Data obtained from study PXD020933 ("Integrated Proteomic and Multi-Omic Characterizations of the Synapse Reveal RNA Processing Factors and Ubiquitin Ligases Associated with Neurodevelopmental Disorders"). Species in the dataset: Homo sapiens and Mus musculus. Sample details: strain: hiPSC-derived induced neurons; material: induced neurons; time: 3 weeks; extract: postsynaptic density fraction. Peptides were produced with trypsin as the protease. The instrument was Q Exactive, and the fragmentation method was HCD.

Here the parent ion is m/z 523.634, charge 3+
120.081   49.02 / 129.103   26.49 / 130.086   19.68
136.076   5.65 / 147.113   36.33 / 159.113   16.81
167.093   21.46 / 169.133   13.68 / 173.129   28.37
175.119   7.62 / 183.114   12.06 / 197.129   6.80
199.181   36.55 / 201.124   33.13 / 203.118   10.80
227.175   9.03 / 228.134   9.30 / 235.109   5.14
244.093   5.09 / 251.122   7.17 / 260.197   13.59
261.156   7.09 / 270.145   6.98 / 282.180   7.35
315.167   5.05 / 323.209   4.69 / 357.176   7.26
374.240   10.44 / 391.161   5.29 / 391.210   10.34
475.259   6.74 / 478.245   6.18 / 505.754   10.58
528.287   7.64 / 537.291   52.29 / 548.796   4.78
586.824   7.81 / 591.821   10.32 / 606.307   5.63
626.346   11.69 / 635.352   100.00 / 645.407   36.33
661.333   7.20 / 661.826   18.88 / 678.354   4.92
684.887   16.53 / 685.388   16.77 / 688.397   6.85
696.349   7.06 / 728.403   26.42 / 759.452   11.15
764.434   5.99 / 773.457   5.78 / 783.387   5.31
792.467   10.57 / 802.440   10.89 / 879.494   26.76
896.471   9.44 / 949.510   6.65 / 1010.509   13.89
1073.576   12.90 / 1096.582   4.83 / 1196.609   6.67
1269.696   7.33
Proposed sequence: ISVPVH[Carbamidomethyl]SFASLNIK, fairly confident
Modified residues: carbamidomethylation on H6
Formula: C72H117N19O20
Bond coverage: 10 of 13
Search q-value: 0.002
Protein: Peripherin (PRPH, P41219)
Order taken from the database: F8-L11
What each peak is:
m/z 147.113: y1
m/z 260.197: y2
m/z 374.240: y3
m/z 792.467: y7
m/z 879.494: y8
m/z 1073.576: y9
m/z 537.291: y9++
m/z 586.824: y10++
m/z 1269.696: y11
m/z 635.352: y11++
m/z 684.887: y12++
m/z 728.403: y13++
m/z 201.124: b2
m/z 129.103: y1-H2O
m/z 130.086: y1-NH3
m/z 528.287: y9-H2O++
m/z 626.346: y11-H2O++
m/z 183.114: b2-H2O
m/z 282.180: b3-H2O
m/z 173.129: a2
m/z 169.133: int(VP-CO)
m/z 197.129: int(VP)
m/z 228.134: int(LN)
m/z 235.109: int(SF)
m/z 315.167: int(SLN)
m/z 391.210: int(PVH[Carbamidomethyl])
m/z 478.245: int(PVH[Carbamidomethyl]S)
m/z 696.349: int(PVH[Carbamidomethyl]SFA)
m/z 120.081: immonium F
m/z 685.388: y12++ 13C